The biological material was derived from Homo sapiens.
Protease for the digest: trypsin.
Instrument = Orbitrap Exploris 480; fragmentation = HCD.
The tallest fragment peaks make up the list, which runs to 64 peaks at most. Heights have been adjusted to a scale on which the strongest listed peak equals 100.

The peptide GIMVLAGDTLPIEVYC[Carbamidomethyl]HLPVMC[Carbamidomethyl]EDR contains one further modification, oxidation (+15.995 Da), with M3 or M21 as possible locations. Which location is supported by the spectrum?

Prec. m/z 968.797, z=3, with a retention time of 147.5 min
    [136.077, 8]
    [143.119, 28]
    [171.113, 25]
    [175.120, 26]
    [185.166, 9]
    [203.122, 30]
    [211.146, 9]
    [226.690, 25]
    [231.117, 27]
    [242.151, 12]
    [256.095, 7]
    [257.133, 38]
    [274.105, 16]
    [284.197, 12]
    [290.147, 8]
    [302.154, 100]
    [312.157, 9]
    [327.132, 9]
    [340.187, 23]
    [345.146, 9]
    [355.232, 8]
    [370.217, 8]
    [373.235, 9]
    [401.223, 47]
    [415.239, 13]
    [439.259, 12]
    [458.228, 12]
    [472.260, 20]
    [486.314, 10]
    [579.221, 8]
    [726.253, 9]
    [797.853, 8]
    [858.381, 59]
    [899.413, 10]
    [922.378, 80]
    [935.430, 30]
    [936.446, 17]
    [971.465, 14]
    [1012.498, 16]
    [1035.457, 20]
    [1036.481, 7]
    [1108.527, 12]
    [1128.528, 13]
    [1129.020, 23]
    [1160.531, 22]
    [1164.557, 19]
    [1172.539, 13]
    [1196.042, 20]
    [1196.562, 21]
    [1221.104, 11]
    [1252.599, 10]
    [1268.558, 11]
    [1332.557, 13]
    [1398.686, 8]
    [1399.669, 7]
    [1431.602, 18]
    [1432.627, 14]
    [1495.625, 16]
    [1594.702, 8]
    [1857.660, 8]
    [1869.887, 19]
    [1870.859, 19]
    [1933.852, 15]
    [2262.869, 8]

M21 accounts for b3 at 302.154, b4 at 401.223 and y7 at 922.378, which M3 cannot do. The site is M21, that is, GIMVLAGDTLPIEVYC[Carbamidomethyl]HLPVM[Oxidation]C[Carbamidomethyl]EDR.

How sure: firm
Peak identities:
175.120,y1
290.147,y2
579.221,y4
726.253,y5
922.378,y7
1035.457,y8
1172.539,y9
1332.557,y10
1495.625,y11
1594.702,y12
797.853,y12^2
1933.852,y15
1160.531,y19^2
1196.042,y20^2
1252.599,y21^2
171.113,b2
302.154,b3
401.223,b4
1869.887,b17
858.381,y7-CH4SO
971.465,y8-CH4SO
1108.527,y9-CH4SO
1268.558,y10-CH4SO
1128.528,y19-CH4SO^2
143.119,a2
203.122,int MV-CO
211.146,int LP
231.117,int MV
242.151,int LAG
256.095,int GDT-H2O
274.105,int GDT
284.197,int VLA
340.187,int PIE
415.239,int MVLA
439.259,int PIEV
136.077,immonium Y